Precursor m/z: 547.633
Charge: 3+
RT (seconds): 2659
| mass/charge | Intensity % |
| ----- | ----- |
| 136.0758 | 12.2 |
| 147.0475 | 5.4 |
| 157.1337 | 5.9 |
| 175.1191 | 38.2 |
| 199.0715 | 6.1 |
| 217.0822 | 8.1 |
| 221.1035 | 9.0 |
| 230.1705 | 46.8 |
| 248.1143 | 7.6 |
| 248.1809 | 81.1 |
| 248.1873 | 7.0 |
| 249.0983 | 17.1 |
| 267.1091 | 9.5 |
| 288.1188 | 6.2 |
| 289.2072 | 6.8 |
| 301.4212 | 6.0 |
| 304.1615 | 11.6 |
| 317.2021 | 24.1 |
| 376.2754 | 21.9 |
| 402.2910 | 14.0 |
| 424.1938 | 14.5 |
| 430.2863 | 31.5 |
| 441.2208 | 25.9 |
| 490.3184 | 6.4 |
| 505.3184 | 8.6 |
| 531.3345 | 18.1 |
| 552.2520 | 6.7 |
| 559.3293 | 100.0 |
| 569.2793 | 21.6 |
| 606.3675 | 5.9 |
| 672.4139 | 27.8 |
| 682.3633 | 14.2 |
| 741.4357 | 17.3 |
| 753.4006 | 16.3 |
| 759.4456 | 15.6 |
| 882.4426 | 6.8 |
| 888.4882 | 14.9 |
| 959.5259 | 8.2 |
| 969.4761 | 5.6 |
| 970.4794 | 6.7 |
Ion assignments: 175.1191 is y1; 199.0715 is int SE-H2O; 217.0822 is int SE; 230.1705 is cleaved tag; 249.0983 is int HE-H2O; 267.1091 is int HE; 288.1188 is int SEA; 289.2072 is a1; 304.1615 is y2; 317.2021 is b1; 402.2910 is a2; 424.1938 is y3-NH3; 430.2863 is b2; 441.2208 is y3; 531.3345 is a3; 552.2520 is y4-NH3; 559.3293 is b3; 569.2793 is y4; 672.4139 is b4; 682.3633 is y5; 741.4357 is b5-H2O; 753.4006 is y6; 759.4456 is b5; 882.4426 is y7; 888.4882 is b6; 959.5259 is b7; 969.4761 is y8; 970.4794 is y8 isotope
Potential peptides:
#1 [TMT6plex]-SLELSEALQHER	confident, 99%
Share of listed intensity explained: 75%; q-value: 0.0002

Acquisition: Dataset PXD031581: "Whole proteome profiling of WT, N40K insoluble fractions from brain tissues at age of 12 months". The analysed material came from Mus musculus. Digest: trypsin. Fragmentation: HCD; instrument: Q Exactive HF.